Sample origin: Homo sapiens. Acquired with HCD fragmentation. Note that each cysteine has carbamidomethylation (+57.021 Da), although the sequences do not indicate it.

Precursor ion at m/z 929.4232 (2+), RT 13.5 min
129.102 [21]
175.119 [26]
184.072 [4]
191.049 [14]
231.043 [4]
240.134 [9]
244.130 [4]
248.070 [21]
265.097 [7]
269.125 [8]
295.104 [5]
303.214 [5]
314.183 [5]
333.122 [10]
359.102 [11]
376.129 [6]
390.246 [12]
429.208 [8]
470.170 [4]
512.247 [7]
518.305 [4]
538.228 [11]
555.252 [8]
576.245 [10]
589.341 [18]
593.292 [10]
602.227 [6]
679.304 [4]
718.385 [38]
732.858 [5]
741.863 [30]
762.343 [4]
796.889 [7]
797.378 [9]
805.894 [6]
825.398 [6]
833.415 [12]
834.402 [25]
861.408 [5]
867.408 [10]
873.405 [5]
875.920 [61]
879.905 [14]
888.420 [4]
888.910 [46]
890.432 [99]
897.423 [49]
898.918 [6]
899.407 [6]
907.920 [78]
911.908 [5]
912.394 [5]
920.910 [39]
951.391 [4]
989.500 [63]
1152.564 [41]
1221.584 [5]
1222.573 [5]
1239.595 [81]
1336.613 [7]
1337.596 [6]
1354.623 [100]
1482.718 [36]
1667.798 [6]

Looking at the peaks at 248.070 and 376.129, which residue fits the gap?
The interval measures 128.059 and matches glutamine (Q), residue mass 128.059.

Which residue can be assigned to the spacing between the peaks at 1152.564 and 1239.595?
Subtraction gives 87.031, which matches the residue mass of serine (S) (87.032).

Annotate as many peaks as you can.
y1 at 175.12, y2 at 303.21, y3 at 390.25, y4 at 518.31, y5 at 589.34, y6 at 718.39, y7 at 833.42, y8 at 890.43, y9 at 989.50, y10 at 1152.56, y11 at 1239.60, y12 at 1354.62, y13 at 1482.72, y13^2 at 741.86, y14^2 at 805.89, y15 at 1667.80, y15^2 at 834.40, b1 at 191.05, b2 at 248.07, b3 at 376.13, y8-17 at 873.41, y11-18 at 1221.58, y11-17 at 1222.57, y12-18 at 1336.61, y12-17 at 1337.60, y13-18^2 at 732.86, y14-18^2 at 796.89, y14-17^2 at 797.38, y15-18^2 at 825.40, b2-64 at 184.07, b3-17 at 359.10, b5-64 at 555.25, b5-17 at 602.23, b8-17 at 951.39, precursor-64^2 at 897.42, precursor-17^2 at 920.91, internal KD at 244.13, internal GQK at 314.18, internal GQKD at 429.21

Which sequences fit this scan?
(carb)-M(ox)GQKDSYVGDEAQSKR (prob. 99%)

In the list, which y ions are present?
y1, y2, y3, y4, y5, y6, y7, y8, y9, y10, y11, y12, y13, y14 and y15.

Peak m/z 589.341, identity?
At m/z 589.341: y5, corresponding to the last 5 residues (AQSKR), charge 1+.

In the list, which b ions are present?
b1, b2 and b3.